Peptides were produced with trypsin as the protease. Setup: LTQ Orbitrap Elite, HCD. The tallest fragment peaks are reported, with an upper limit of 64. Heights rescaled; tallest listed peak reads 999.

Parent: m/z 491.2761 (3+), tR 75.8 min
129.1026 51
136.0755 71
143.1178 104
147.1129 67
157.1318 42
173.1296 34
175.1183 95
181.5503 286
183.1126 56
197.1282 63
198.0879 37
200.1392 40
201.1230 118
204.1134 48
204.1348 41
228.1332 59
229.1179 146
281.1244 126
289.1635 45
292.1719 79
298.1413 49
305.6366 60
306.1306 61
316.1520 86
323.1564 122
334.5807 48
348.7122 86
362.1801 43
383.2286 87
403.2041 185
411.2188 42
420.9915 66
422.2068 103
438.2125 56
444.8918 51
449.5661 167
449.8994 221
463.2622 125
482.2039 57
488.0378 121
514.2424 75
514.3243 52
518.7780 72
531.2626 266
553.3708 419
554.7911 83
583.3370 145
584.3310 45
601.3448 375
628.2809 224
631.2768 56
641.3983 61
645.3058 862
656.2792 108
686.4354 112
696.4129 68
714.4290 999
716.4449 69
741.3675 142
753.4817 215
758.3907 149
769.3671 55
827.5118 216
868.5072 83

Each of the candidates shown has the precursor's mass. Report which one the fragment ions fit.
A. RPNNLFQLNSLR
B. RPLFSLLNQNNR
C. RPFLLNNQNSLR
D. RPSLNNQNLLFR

B = RPLFSLLNQNNR. b and y ions matched to peaks: 1 for A, 10 for B, 1 for C and 1 for D.

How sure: 99%
Peak assignments: 175.1183 y(1), 289.1635 y(2), 403.2041 y(3), 531.2626 y(4), 645.3058 y(5), 323.1564 y(5)^2, 758.3907 y(6), 601.3448 b(5), 714.4290 b(6), 827.5118 b(7), 628.2809 y(5)-NH3, 741.3675 y(6)-NH3, 583.3370 b(5)-H2O, 292.1719 b(5)-H2O^2, 696.4129 b(6)-H2O, 348.7122 b(6)-H2O^2, 686.4354 a(6), 173.1296 internal SL-CO, 183.1126 internal SL-H2O, 200.1392 internal LN-CO, 201.1230 internal SL, 228.1332 internal LN